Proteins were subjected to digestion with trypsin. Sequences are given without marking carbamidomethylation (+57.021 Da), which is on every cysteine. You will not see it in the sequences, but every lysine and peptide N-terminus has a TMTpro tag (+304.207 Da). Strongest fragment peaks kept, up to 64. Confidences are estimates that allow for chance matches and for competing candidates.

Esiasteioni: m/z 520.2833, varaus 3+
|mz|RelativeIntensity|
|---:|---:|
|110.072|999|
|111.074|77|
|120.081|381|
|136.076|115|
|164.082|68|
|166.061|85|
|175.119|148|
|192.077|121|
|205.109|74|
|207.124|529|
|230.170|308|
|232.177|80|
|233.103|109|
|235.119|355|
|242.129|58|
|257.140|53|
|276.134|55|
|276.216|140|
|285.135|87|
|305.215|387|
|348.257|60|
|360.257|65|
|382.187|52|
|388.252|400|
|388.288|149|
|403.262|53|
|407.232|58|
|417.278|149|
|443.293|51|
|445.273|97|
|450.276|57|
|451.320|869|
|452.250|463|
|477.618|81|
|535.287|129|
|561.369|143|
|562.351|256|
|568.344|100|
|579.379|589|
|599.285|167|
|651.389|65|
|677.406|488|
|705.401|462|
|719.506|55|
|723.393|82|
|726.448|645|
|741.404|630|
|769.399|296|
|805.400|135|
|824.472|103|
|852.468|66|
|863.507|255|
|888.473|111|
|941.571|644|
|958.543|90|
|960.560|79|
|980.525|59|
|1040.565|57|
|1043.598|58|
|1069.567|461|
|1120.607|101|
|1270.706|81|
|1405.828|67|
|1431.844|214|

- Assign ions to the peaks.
  451.320 -> y1, 579.379 -> y2, 726.448 -> y3, 863.507 -> y4, 960.560 -> y5, 452.250 -> b1, 599.285 -> b2, 561.369 -> y2-18, 562.351 -> y2-17, 1043.598 -> y6-64, 535.287 -> b2-64, 769.399 -> b4-64, 382.187 -> internal PHF, 110.072 -> imm H, 120.081 -> imm F, 305.215 -> cleaved tag, 111.074 -> imm H 13C

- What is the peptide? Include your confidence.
  1. M(+15.99)M(+15.99)PHFQK | 99%

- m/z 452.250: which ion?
  m/z 452.250 is due to b1, that is, the first residue (M), charge 1+.

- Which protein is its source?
  Protein disulfide-isomerase A5 (PDIA5, Q14554), residues 188 to 194.

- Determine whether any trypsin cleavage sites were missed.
  Count: 0.